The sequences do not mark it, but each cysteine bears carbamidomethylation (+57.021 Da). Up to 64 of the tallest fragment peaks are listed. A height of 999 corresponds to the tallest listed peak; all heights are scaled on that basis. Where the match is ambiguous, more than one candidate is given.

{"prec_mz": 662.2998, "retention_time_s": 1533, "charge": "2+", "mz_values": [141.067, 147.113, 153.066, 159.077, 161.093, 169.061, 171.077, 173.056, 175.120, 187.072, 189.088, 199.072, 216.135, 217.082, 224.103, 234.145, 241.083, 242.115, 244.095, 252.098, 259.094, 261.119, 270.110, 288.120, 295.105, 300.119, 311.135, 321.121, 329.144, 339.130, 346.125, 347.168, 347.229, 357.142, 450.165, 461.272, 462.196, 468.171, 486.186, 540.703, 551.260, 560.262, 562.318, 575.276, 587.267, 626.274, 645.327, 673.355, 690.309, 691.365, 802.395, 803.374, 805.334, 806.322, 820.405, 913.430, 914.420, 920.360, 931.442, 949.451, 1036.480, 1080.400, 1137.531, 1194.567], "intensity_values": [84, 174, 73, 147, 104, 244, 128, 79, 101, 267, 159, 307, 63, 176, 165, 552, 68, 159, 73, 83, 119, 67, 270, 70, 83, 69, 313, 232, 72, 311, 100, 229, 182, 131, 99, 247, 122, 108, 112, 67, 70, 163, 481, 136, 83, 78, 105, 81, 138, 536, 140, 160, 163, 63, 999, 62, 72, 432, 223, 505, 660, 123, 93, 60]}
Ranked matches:
1. EGTSEEETNLSK (99%)
Modified residues: none | Elemental formula: C52H86N14O26 | Mass error: +1.0 ppm | Cleavages seen: 10 of 11 | Source protein: Carboxylic ester hydrolase (Ces1b, D3Z5G7) | Position in protein: 483-494 | Measured neutral mass: 1322.585 Da | Order taken from the database: E1-G2
Peak assignments: y(1) (147.113) | a(2) (159.077) | int TS-CO (161.093) | b(2)-H2O (169.061) | int TS-H2O (171.077) | b(2) (187.072) | int TS (189.088) | int SE-H2O (199.072) | y(2)-H2O (216.135) | int SE (217.082) | y(2) (234.145) | int EE-H2O (241.083) | int EE (259.094) | b(3)-H2O (270.110) | b(3) (288.120) | int SEE (346.125) | y(3) (347.229) | b(4)-H2O (357.142) | y(4) (461.272) | b(5)-H2O (486.186) | y(10)-H2O++ (560.262) | y(5) (562.318) | y(6)-H2O (673.355) | y(6) (691.365) | y(7)-H2O (802.395) | y(7)-NH3 (803.374) | y(7) (820.405) | y(8)-H2O (931.442) | y(8) (949.451) | y(9) (1036.480) | y(10) (1137.531)

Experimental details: The sample was prepared from Mus musculus. Experimental condition: genotype: wild type; material: platelet releasate; treatment: thrombin 0.5 U/ml; time: 5 min; sex: male. The proteins underwent trypsin digestion. Measured on Q Exactive HF (HCD).